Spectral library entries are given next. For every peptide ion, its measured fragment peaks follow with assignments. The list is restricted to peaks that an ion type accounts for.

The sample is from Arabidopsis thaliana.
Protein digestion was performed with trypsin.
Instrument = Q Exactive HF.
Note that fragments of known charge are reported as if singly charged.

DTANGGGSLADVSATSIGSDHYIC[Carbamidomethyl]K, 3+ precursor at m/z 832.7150
2263.027 [138] "y23-NH3"
2094.973 [727] "y21"
2037.947 [394] "y20"
1980.934 [340] "y19"
1923.896 [232] "y18"
1723.795 [991] "y16"
1705.793 [94] "y16-H2O"
1652.751 [702] "y15"
1537.731 [401] "y14"
1438.663 [885] "y13"
1351.627 [464] "y12"
1280.592 [692] "y11"
1179.545 [582] "y10"
1092.510 [367] "y9"
1075.486 [95] "y9-NH3"
979.430 [999] "y8"
922.410 [129] "y7"
918.948 [112] "y17(2+)"
583.288 [177] "y4"
459.182 [122] "b5"
442.157 [98] "b5-NH3"
420.228 [140] "y3"
402.161 [116] "b4"
307.143 [356] "y2"
288.121 [148] "b3"
270.108 [655] "b3-H2O"
217.082 [386] "b2"
199.071 [615] "b2-H2O"
189.087 [364] "a2"
186.087 [114] "int(AN)"
Estimated probability: 0.99